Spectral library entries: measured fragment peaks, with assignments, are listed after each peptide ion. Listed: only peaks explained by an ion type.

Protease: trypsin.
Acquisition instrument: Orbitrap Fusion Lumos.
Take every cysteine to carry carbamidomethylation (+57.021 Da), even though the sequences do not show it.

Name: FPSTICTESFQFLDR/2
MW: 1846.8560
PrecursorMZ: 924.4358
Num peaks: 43
112.087 1 imm. R-17
120.081 16 imm. F
133.042 3 imm. C(cam)
157.096 4 int. PS-28
167.081 4 int. PS-18
175.119 29 y1
185.091 9 int. PS
187.143 4 int. TI-28
215.138 2 int. TI
217.133 20 a2
245.128 15 b2
268.128 24 int. PST-18
273.118 2 y2-17
286.139 14 int. PST
290.146 4 y2
314.150 5 b3-18
332.158 6 b3
391.127 2 int. CTE
399.223 5 int. PSTI
403.229 5 y3
405.213 4 a4
415.196 15 b4-18
433.207 6 b4
518.300 10 a5
528.279 3 b5-18
546.291 2 b5
550.298 9 y4
559.251 2 int. PSTIC
661.333 3 y5-17
678.358 7 y5
706.318 2 b6
825.428 10 y6
912.455 31 y7
1023.489 3 y8-18
1041.494 23 y8
1124.540 3 y9-18
1142.544 45 y9
1284.559 9 y10-18
1302.575 100 y10
1415.667 34 y11
1516.700 16 y12
1603.743 20 y13
1700.791 8 y14
Estimated confidence: 0.99